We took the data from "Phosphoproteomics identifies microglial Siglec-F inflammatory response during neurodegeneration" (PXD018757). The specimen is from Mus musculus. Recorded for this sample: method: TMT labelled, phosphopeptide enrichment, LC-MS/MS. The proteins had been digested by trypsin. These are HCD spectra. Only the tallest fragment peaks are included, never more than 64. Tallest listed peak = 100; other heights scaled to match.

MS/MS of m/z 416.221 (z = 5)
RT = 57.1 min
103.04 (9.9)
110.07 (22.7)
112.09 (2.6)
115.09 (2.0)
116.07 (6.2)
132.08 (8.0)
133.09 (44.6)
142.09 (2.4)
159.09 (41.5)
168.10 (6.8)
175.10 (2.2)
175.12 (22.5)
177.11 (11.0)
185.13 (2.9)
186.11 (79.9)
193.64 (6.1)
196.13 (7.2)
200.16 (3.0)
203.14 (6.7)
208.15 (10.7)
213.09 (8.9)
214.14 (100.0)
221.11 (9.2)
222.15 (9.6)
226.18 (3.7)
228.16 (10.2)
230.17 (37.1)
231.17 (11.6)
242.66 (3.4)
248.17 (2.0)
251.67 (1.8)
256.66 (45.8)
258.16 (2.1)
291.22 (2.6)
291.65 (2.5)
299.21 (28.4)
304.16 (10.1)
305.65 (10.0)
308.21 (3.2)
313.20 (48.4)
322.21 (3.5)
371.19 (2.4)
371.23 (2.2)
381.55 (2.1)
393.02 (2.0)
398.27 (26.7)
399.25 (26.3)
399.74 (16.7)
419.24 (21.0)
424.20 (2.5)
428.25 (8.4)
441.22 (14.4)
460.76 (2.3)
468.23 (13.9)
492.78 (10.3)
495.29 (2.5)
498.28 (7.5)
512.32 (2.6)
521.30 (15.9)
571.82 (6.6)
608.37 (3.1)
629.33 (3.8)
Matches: {"[+229.1629]-RGS[+79.9663]LPDTGWK[+229.1629]HER": "99%"}
Modified residues: a TMT 6/10/11-plex tag on the N-terminus, phosphorylation on S3 and a TMT 6/10/11-plex tag on K10 | Chemical formula: C82[13C]8H144N25[15N]2O27P | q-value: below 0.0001 | From protein: Low-density lipoprotein receptor-related protein 4 (Lrp4, Q8VI56) | Location: 1885-1897 | Organism: Mus musculus | Observed mass: 2076.069 Da | Order taken from the database: L4-P5
Fragment assignments:
103.04 (9.9) = ?
110.07 (22.7) = Imm-H
112.09 (2.6) = Imm-R-NH3
115.09 (2.0) = ?
116.07 (6.2) = ?
132.08 (8.0) = ?
133.09 (44.6) = ?
142.09 (2.4) = ?
159.09 (41.5) = Imm-W
168.10 (6.8) = ?
175.10 (2.2) = ?
175.12 (22.5) = y1
177.11 (11.0) = ?
185.13 (2.9) = ?
186.11 (79.9) = ?
193.64 (6.1) = b1++
196.13 (7.2) = ?
200.16 (3.0) = ?
203.14 (6.7) = ?
208.15 (10.7) = ?
213.09 (8.9) = int PD
214.14 (100.0) = ?
221.11 (9.2) = y3++
222.15 (9.6) = b2++
226.18 (3.7) = ?
228.16 (10.2) = ?
230.17 (37.1) = whole tag
231.17 (11.6) = ?
242.66 (3.4) = ?
248.17 (2.0) = ?
251.67 (1.8) = ?
256.66 (45.8) = b3-H3PO4++
258.16 (2.1) = ?
291.22 (2.6) = ?
291.65 (2.5) = ?
299.21 (28.4) = ?
304.16 (10.1) = y2
305.65 (10.0) = b3++
308.21 (3.2) = ?
313.20 (48.4) = b4-H3PO4++
322.21 (3.5) = ?
371.19 (2.4) = ?
371.23 (2.2) = ?
381.55 (2.1) = y7+++
393.02 (2.0) = ?
398.27 (26.7) = ?
399.25 (26.3) = ?
399.74 (16.7) = y4++
419.24 (21.0) = b6-H3PO4++
424.20 (2.5) = y3-NH3
428.25 (8.4) = ?
441.22 (14.4) = y3
460.76 (2.3) = ?
468.23 (13.9) = b6++
492.78 (10.3) = y5++
495.29 (2.5) = ?
498.28 (7.5) = b8-H3PO4++
512.32 (2.6) = b3-H3PO4
521.30 (15.9) = y6++
571.82 (6.6) = y7++
608.37 (3.1) = ?
629.33 (3.8) = y8++